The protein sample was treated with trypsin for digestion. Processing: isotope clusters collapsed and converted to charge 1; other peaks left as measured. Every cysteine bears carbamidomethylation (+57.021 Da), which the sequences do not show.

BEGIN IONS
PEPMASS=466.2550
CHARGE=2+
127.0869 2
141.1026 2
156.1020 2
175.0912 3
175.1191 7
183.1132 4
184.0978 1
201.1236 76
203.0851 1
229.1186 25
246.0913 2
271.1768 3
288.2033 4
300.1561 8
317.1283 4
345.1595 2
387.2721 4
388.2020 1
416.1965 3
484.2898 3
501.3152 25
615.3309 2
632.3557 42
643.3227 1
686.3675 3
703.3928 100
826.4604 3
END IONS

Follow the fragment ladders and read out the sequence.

Taking the precursor at m/z 466.2550 with its charge of 2+, we get a neutral mass of 930.495 Da.

y ions read from the C-terminal end; the starting point is water plus a proton (19.018):
y1 175.1191: +156.1013 = R
y2 288.2033: +113.0842 = L/I
y3 387.2721: +99.0688 = V
y4 501.3152: +114.0431 = N
y5 632.3557: +131.0405 = M
y6 703.3928: +71.0371 = A
Intact peptide (MH+) less the final y ion: 228.11 = a gap that may be D + L/I, or E + V, or M + P (this step gives no order)

b series, N-terminal residue first, counted from a proton (1.007):
b2 229.1186: +228.1113 = a gap that may be D + L/I, or E + V, or M + P (this step gives no order)
b3 300.1561: +71.0375 = A

These singly charged ions give only part of the sequence: <gap 228.1113>AMNVLR. Read L as L or I.

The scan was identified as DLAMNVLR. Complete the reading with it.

- DL: calculated 228.111, observed 228.1113
Whole peptide: calculated 930.496 Da, measured 930.495.

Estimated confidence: 0.99
Labelled peaks: 175.0912 [int(AM-CO)], 175.1191 [y1], 201.1236 [a2], 203.0851 [int(AM)], 229.1186 [b2], 246.0913 [int(MN)], 271.1768 [y2-NH3], 288.2033 [y2], 300.1561 [b3], 317.1283 [int(AMN)], 345.1595 [int(MNV)], 387.2721 [y3], 416.1965 [int(AMNV)], 484.2898 [y4-NH3], 501.3152 [y4], 615.3309 [y5-NH3], 632.3557 [y5], 686.3675 [y6-NH3], 703.3928 [y6]